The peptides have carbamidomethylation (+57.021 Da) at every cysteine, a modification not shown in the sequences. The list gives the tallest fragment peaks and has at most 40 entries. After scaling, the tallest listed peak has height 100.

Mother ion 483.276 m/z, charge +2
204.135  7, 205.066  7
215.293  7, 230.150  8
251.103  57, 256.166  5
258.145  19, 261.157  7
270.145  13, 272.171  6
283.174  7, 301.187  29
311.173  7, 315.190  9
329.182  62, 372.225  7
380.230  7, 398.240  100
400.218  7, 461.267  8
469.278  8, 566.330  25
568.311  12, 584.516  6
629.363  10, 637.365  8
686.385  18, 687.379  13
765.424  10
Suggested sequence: K[Lactyl]GAAPAPPGK
How sure: fairly high, 90%
Calculated mass: 964.5342 Da; Share of listed intensity explained: 64%; Cleavages seen: 8 of 9; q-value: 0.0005; Protein: Treacle protein (TCOF1, Q13428)
Assigned peaks:
m/z 204.135: y2+ +GK
m/z 301.187: y3+ +P
m/z 398.240: y4+ +P
m/z 469.278: y5+ +A
m/z 566.330: y6+ +P
m/z 637.365: y7+ +A
m/z 765.424: y9+ +GA
m/z 258.145: b2+ +K[Lactyl]G
m/z 329.182: b3+ +A
m/z 400.218: b4+ +A
m/z 568.311: b6+ +PA
m/z 380.230: y4-H2O+
m/z 311.173: b3-H2O+
m/z 230.150: a2+
m/z 372.225: a4+

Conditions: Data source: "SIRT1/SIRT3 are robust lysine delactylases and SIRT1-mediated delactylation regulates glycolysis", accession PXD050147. Sample organism: Homo sapiens. Conditions of this sample: strain: HepG2; material: cells; health: hepatoblastoma; genotype: wild type; extract: lysine lactylation peptide enrichment (pan anti-Kla). Protein digestion was performed with trypsin. Fragmentation: HCD; instrument: Q Exactive HF.